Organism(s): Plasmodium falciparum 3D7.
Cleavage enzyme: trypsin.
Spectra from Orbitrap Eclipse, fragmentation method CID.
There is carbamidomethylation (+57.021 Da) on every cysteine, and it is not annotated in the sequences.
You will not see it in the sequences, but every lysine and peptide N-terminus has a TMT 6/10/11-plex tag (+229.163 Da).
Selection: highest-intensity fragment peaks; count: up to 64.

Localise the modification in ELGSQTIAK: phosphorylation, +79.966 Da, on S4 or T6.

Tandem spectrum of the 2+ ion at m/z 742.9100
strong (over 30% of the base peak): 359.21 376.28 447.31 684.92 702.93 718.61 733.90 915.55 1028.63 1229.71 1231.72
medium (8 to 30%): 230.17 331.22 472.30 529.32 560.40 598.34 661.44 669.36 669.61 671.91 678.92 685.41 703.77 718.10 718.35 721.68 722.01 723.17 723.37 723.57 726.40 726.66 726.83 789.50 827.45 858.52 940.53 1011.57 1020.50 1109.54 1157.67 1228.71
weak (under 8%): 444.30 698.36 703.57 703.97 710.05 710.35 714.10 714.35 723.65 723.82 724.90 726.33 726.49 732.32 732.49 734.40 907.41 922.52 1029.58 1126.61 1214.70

The modification is placed on S4, which gives ELGS[Phospho]QTIAK. For y(4) at 661.44 and y(5) at 789.50, S4 gives a match and placement on T6 gives none.

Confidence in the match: 99%
Fragment assignments:
- tag ion, 230.17
- a(1), 331.22
- b(1), 359.21
- y(1), 376.28
- a(2), 444.30
- y(2), 447.31
- b(2), 472.30
- b(3), 529.32
- y(3), 560.40
- b(4)-H3PO4, 598.34
- y(4), 661.44
- b(5)-H3PO4, 726.40
- p-H2O++, 733.90
- p-NH3++, 734.40
- y(5), 789.50
- b(6)-H3PO4, 827.45
- y(6)-H3PO4, 858.52
- b(6)-H2O, 907.41
- y(7)-H3PO4, 915.55
- b(7)-H3PO4, 940.53
- b(8)-H3PO4, 1011.57
- b(7)-H2O, 1020.50
- y(8)-H3PO4, 1028.63
- b(8), 1109.54
- y(8), 1126.61